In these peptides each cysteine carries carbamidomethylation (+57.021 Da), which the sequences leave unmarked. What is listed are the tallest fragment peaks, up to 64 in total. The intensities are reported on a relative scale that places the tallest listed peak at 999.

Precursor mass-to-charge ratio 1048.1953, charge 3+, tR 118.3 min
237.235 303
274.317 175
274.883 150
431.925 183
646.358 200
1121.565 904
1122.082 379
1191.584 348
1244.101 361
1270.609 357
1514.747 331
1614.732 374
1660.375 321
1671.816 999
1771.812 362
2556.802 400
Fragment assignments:
646.36: y5
1270.61: y11
1671.82: y16
1121.57: y21++
1244.10: y24++
1191.58: b24++
Best hit: VNESLLSGTPINFVGTATAGTDHVDEAWLK (60%)
Measured neutral mass: 3141.564 Da

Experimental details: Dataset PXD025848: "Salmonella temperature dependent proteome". The biological material was derived from Salmonella enterica subsp. enterica serovar Typhimurium str. 14028S. Late-log cells lysed in 9.3 M urea; DTT reduction, iodoacetamide alkylation, LysC/trypsin digestion; nano-LC on PepMap C18 (50 cm, 180 min gradient) with Q Exactive Plus, data-dependent MS/MS, label-free quantification. The sample: strain: 14028s (NCTC 12023); genotype: wild type; material: whole cell lysate; treatment: growth temperature 20 °C; medium: LB medium. The proteins underwent trypsin digestion.